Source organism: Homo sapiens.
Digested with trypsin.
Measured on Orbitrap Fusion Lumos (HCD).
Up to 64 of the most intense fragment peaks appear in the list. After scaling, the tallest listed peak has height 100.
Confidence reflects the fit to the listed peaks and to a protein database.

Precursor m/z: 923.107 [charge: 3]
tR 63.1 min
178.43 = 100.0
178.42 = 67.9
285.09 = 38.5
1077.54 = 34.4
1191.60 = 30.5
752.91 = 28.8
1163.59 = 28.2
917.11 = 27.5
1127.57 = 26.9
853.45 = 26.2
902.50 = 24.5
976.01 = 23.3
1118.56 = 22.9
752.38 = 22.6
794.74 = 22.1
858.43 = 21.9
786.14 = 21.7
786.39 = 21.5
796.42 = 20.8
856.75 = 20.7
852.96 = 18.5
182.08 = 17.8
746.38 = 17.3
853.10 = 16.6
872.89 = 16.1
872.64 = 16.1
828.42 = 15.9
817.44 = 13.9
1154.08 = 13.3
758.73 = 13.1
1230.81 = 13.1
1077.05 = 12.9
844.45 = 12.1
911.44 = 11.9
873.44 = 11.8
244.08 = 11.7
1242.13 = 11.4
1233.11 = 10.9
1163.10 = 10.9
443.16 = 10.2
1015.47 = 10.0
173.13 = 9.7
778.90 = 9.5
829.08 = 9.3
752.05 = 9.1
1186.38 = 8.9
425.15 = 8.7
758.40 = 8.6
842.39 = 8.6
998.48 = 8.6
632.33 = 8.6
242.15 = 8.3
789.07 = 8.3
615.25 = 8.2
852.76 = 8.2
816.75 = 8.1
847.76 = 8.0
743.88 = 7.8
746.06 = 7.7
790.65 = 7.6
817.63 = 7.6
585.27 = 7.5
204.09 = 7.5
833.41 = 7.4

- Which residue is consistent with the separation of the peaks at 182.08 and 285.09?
  Spacing 103.01 -> cysteine (C), residue mass 103.01.

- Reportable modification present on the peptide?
  Yep: oxidation on M18.

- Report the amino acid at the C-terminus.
  Y = tyrosine.

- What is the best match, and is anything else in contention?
  TVDKSTGKPTLYNVSLVM[Oxidation]SDTAGTCY 99%

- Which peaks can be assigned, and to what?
  173.13 is a2, 182.08 is y1, 285.09 is y2, 425.15 is y4-H2O, 443.16 is y4, 615.25 is y6, 632.33 is b6, 752.91 is b14++, 796.42 is b15++, 817.44 is b8, 844.45 is b16-NH3++, 852.96 is b16++, 902.50 is b17++, 917.11 is p-H2O+++, 976.01 is b18++, 1077.05 is b20++, 1118.56 is b21-H2O++, 1127.57 is b21++, 1154.08 is b22-H2O++, 1163.10 is b22++, 1191.60 is b23++, 1233.11 is b24-H2O++, 1242.13 is b24++

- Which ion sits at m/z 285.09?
  For m/z 285.09, the assignment is y2: the last 2 residues (CY), charge 1+.

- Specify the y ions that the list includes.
  y1, y2, y4 and y6.

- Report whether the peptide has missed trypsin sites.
  After K4; 1 in total.

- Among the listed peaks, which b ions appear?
  b6, b8, b14, b15, b16, b17, b18, b20, b21, b22, b23 and b24.